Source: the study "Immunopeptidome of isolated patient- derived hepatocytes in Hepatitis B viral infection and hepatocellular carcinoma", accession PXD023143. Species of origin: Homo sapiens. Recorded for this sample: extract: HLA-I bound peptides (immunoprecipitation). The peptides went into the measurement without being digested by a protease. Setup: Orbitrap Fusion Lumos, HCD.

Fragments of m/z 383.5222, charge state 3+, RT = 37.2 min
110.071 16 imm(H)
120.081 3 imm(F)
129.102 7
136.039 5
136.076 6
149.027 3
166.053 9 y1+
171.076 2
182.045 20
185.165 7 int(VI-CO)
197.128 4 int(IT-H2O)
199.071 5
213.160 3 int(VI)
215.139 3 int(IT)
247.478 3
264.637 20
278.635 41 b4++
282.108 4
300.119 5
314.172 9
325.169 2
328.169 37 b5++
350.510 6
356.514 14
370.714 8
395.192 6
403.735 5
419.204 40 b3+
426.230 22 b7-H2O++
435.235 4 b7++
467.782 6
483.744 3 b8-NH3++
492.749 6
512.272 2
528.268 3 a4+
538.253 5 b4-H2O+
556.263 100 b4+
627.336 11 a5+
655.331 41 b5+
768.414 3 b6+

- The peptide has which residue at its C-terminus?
  Residue: methionine (M).

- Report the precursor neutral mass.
  From (m/z − 1.00728) × 3 we get 1147.545 Da.

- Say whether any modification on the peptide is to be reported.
  The answer is yes: oxidation on M9.

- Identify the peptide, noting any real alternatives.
  RFDHVITNM(ox) (near certain)

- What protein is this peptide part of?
  Complement C1q subcomponent subunit B (C1QB, P02746), residues 141 to 149.